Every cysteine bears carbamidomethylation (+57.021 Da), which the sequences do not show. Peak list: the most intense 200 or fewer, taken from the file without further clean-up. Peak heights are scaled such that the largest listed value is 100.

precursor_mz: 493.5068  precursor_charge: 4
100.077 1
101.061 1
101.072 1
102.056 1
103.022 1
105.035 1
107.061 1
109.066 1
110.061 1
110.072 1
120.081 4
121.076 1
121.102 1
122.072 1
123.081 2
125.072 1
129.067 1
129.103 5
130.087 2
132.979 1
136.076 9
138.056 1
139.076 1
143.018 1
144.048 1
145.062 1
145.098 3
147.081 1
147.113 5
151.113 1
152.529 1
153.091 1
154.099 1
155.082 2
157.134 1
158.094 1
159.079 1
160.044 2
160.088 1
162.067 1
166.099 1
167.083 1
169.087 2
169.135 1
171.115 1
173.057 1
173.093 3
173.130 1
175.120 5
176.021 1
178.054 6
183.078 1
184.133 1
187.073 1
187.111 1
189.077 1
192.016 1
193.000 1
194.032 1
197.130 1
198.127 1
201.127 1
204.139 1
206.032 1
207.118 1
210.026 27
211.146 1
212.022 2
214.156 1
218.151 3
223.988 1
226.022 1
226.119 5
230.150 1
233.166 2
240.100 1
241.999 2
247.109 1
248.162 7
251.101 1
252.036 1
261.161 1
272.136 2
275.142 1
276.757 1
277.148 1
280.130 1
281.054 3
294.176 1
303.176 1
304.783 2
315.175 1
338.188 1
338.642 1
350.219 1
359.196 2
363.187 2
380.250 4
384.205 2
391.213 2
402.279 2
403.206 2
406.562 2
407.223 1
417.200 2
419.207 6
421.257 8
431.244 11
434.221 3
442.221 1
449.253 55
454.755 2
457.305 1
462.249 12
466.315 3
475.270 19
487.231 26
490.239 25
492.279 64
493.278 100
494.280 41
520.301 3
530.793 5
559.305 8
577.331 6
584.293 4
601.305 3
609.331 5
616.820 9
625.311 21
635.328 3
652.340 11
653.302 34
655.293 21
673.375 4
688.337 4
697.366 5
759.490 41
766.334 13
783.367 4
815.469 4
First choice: RDFAYTPQISM[+15.9949]KDAIAK (90%)
Chemical formula: C87H139N23O27S | Mass error: +2.5 ppm | Bond coverage: 8 of 16 | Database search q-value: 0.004 | Organism: Chlamydomonas reinhardtii | Neutral mass: 1969.998 Da
Explained peaks:
- imm Q, 101.072
- imm F, 120.081
- y1-H2O, 129.103
- y1-NH3, 130.087
- imm Y, 136.076
- y1, 147.113
- y2-NH3, 201.127
- y2, 218.151
- b2, 272.136
- a3, 391.213
- y4, 402.279
- y11^3+, 406.562
- b7-H2O^2+, 417.200
- b3, 419.207
- a4, 462.249
- b4, 490.239
- y11-CH4SO^2+, 577.331
- y11^2+, 609.331
- a5, 625.311
- b5, 653.302
- b11-NH3^2+, 655.293
- y8-CH4SO, 815.469

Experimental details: The sample originates from Chlamydomonas reinhardtii. Sample conditions: material: isolated lipid droplets; treatment: nitrogen starvation; genotype: abhd1-2 knockout. Digestion enzyme: trypsin. Analysis was carried out on Q Exactive HF.